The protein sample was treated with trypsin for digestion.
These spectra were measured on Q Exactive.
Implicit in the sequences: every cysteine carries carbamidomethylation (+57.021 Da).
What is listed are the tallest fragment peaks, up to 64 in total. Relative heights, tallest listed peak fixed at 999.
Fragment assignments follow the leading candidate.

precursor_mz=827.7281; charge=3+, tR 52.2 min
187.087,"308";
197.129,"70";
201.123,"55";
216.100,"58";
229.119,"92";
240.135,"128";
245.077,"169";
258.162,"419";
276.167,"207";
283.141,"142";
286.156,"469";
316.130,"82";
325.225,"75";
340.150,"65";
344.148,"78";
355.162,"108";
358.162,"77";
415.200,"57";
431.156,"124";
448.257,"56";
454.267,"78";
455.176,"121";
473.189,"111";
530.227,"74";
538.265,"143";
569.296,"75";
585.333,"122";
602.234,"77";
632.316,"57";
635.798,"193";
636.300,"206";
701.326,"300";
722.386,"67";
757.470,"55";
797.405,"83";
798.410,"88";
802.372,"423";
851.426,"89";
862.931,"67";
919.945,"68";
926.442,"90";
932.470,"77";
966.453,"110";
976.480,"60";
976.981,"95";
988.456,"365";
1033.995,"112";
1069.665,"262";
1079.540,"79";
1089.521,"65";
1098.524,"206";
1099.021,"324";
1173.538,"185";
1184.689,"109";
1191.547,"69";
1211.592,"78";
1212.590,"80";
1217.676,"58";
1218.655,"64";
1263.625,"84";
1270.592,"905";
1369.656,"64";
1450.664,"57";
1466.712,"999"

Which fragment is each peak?
197.129 [internal PV] | 201.123 [internal DL-CO] | 229.119 [internal DL] | 245.077 [internal ED] | 258.162 [a2] | 276.167 [y2] | 283.141 [internal PGQ] | 286.156 [b2] | 316.130 [internal WE] | 325.225 [internal KPV] | 340.150 [internal EDL-H2O] | 344.148 [internal DLD] | 358.162 [internal EDL] | 415.200 [b3] | 431.156 [internal WED] | 454.267 [internal EKPV] | 473.189 [internal EDLD] | 530.227 [b4] | 538.265 [y4] | 635.798 [y10^2] | 636.300 [y10^2+i] | 701.326 [y5] | 802.372 [y6] | 919.945 [y15^2] | 976.480 [y16^2] | 976.981 [y16^2+i] | 988.456 [y7] | 1033.995 [y17^2] | 1089.521 [y18-H2O^2] | 1098.524 [y18^2] | 1099.021 [y18^2+i] | 1173.538 [y9] | 1211.592 [b10] | 1212.590 [b10+i] | 1270.592 [y10] | 1369.656 [y11] | 1466.712 [y12]

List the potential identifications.
VWEDLDEKPVPGQWTYFDRT
Estimated probability: 99%
Not ruled out: none

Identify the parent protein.
NADH-ubiquinone oxidoreductase 29.9 kDa subunit (FUG_LOCUS511940, A0A2H3H8F2, Gibberella zeae), residues 216 to 235.